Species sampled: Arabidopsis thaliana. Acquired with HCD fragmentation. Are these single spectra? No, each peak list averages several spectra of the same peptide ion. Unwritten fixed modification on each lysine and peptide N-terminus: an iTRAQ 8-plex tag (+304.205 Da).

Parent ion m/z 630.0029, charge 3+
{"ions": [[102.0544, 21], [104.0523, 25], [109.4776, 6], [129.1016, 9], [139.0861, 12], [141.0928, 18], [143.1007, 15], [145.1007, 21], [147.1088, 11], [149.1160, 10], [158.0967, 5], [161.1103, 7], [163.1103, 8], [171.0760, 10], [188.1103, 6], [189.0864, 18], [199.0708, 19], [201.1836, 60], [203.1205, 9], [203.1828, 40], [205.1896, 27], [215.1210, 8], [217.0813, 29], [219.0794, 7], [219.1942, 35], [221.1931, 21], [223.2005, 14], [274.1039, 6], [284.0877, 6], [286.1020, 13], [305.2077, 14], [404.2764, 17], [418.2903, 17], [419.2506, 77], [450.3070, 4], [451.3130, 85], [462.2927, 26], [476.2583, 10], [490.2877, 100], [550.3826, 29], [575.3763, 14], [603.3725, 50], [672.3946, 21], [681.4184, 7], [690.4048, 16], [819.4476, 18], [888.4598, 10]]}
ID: NALSESEGDMVK (99%)
Modifications: only the fixed ones
Molecular formula: C65[13C]14H134N20[15N]2O28S
Share of listed intensity explained: 58%
Cleavages seen: 8 of 11
Fragment annotation:
ion	m/z
y1	451.3130
y2	550.3826
y3	681.4184
b1	419.2506
b2	490.2877
b3	603.3725
b4	690.4048
b5	819.4476
b4-H2O	672.3946
b6-H2O	888.4598
a2	462.2927
a3	575.3763
internal SE-CO	189.0864
internal SE-H2O	199.0708
internal SE	217.0813
internal SEG	274.1039
imm. E	102.0544
imm. M	104.0523
tag ion	305.2077